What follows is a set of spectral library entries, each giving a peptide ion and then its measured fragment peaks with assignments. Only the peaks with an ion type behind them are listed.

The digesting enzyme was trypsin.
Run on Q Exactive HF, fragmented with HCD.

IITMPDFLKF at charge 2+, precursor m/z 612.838
120.08=14 = imm. F
166.09=3 = y1
187.14=2 = IT-CO internal
197.13=2 = IT-H2O internal
199.18=100 = a2
205.10=10 = TM-CO internal
213.09=14 = PD internal
215.14=5 = IT internal
227.17=35 = b2
233.10=4 = TM internal
242.19=7 = LK internal
277.15=3 = y2-NH3
294.18=21 = y2
310.21=10 = b3-H2O
328.22=17 = b3
360.15=45 = PDF internal
383.71=7 = y6^2
407.26=5 = y3
473.24=25 = PDFL internal
491.19=4 = MPDF internal
554.33=7 = y4
601.33=15 = PDFLK internal
669.36=3 = y5
766.41=40 = y6
897.45=8 = y7
980.49=2 = y8-H2O
998.50=33 = y8
1111.58=6 = y9
Conf.: 99%